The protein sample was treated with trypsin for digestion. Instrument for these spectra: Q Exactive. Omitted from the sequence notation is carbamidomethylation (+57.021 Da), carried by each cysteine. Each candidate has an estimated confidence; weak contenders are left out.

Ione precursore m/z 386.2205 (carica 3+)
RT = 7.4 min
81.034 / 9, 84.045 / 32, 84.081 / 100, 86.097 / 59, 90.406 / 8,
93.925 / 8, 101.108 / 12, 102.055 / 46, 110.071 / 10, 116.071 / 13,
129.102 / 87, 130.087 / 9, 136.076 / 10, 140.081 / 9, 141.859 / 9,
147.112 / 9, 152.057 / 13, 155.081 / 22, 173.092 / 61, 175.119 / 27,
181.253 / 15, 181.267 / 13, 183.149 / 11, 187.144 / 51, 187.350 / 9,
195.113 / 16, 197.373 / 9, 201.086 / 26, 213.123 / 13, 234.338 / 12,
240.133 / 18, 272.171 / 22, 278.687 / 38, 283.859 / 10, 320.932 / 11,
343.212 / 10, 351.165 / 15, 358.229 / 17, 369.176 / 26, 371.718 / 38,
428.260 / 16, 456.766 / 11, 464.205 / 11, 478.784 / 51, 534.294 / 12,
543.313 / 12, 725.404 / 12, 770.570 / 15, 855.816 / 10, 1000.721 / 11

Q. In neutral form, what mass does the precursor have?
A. Using (m/z − 1.00728) × 3, the mass is 1155.640 Da.

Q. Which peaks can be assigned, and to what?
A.
175.119	y_1 +R
272.171	y_2 +P
278.687	y_4 2+ +KR
343.212	y_5 2+ +E
371.718	y_6 2+ +G
428.260	y_7 2+ +I
478.784	y_8 2+ +T
543.313	y_9 2+ +E
201.086	b_2 +AE
725.404	y_6-NH3
534.294	y_9-H2O 2+
173.092	a_2
84.045	immonium E-H2O
84.081	immonium K-NH3
86.097	immonium L/I
101.108	immonium K
102.055	immonium E

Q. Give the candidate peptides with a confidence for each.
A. AETIGEKRPR 99%

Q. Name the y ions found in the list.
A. y1, y2, y4, y5, y6, y7, y8 and y9.

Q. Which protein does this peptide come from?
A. High mobility group protein HMGI-C (Hmga2, P52927), residues 68 to 77.

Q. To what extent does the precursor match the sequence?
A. Calculated m/z 386.2193 implies an error of +3.2 ppm.